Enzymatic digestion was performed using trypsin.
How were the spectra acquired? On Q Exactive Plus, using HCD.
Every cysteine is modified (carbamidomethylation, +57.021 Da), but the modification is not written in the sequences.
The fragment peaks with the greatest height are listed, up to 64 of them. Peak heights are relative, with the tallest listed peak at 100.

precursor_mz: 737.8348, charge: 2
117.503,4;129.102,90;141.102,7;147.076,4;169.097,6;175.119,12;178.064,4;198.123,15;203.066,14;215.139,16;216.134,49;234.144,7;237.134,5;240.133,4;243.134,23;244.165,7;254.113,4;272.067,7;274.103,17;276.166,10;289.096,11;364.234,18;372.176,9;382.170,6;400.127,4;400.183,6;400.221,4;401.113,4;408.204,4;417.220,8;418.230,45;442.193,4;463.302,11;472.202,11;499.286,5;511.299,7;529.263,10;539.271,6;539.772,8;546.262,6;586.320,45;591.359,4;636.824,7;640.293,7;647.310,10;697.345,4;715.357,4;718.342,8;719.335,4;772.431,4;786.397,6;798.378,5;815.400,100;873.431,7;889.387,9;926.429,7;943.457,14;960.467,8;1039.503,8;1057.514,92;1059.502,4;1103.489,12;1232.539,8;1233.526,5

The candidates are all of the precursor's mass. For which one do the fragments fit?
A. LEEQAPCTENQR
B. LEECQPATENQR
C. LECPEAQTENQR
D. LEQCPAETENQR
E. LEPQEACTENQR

B, i.e. LEECQPATENQR. Matches among the b and y ions: 8 for A, 12 for B, 6 for C, 6 for D and 6 for E.

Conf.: 0.99
Matched peaks:
175.119  y1
215.139  a2
243.134  b2
372.176  b3
408.204  y7^2
417.220  y3
546.262  y4
647.310  y5
718.342  y6
798.378  y7-17
815.400  y7
926.429  y8-17
943.457  y8
1103.489  y9
1232.539  y10